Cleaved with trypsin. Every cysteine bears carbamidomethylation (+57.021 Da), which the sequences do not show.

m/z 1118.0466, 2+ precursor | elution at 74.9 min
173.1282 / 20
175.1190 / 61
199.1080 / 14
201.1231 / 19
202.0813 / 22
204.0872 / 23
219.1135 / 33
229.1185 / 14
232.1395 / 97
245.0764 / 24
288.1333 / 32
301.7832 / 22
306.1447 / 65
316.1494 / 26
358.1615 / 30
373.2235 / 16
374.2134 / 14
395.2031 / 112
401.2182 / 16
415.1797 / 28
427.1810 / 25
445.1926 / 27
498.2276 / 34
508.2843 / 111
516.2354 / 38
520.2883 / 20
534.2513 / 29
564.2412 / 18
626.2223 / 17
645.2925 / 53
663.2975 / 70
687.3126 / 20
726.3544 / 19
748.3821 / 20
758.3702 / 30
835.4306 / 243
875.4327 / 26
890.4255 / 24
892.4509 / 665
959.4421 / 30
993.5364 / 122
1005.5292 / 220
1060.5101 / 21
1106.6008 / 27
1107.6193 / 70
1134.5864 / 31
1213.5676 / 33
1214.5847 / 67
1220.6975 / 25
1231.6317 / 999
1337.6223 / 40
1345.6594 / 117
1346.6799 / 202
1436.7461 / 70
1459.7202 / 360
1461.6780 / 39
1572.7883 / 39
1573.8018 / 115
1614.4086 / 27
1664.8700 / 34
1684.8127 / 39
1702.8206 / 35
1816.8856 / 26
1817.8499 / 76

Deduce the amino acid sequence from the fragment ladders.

A neutral mass of 2234.079 Da follows from the precursor at m/z 1118.0466 with charge 2+.

y-ion series, C-terminus onward, starting at 19.018 (water plus a proton):
y1 175.1190: +156.1012 = R
y2 232.1395: +57.0205 = G
y3 395.2031: +163.0636 = Y
y4 508.2843: +113.0812 = L/I
y ion 835.4306: +327.1463 = an unread stretch
y ion 892.4509: +57.0203 = G
y ion 1005.5292: +113.0783 = L/I
y ion 1134.5864: +129.0572 = E
y ion 1231.6317: +97.0453 = P
y ion 1345.6594: +114.0277 = N
y ion 1459.7202: +114.0608 = N
y ion 1572.7883: +113.0681 = L/I
From the last y ion to the whole peptide (MH+): 662.30 = an unread stretch

b series (read from the N-terminus; start 1.007, a proton):
b2 219.1135: +218.1062 = a gap that fits A + F (order open)
b3 306.1447: +87.0312 = S
b5 534.2513: +228.1066 = a gap that fits D + L/I, or E + V, or M + P (order open)
b6 663.2975: +129.0462 = E
b8 890.4255: +227.1280 = a gap that fits A + R, or L/I + N, or Q + V (order open)

Partial sequence: <gap 218.1062>S<gap 228.1066>ELNNPELG<gap 327.1463>LYGR. Leu and Ile weigh the same, so both are written L.

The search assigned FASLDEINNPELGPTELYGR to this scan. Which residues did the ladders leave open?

218.1062: FA, 218.106 by calculation
228.1066: LD, 228.111 by calculation
327.1463: PTE, 327.143 by calculation
Whole peptide: calculated 2234.086 Da, measured 2234.079.

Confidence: very high
Ions assigned: 173.1282 -> internal-SL-CO; 175.1190 -> y1; 199.1080 -> internal-PT; 201.1231 -> internal-SL; 219.1135 -> b2; 229.1185 -> internal-LD; 232.1395 -> y2; 245.0764 -> internal-DE; 288.1333 -> b3-H2O; 306.1447 -> b3; 316.1494 -> internal-SLD; 358.1615 -> internal-LDE; 395.2031 -> y3; 401.2182 -> b4-H2O; 445.1926 -> internal-SLDE; 508.2843 -> y4; 516.2354 -> b5-H2O; 534.2513 -> b5; 645.2925 -> b6-H2O; 663.2975 -> b6; 758.3702 -> b7-H2O; 835.4306 -> y7; 875.4327 -> y8-NH3; 890.4255 -> b8; 892.4509 -> y8; 1005.5292 -> y9; 1134.5864 -> y10; 1214.5847 -> y11-NH3; 1231.6317 -> y11; 1345.6594 -> y12; 1459.7202 -> y13; 1572.7883 -> y14; 1684.8127 -> y15-NH3; 1816.8856 -> y16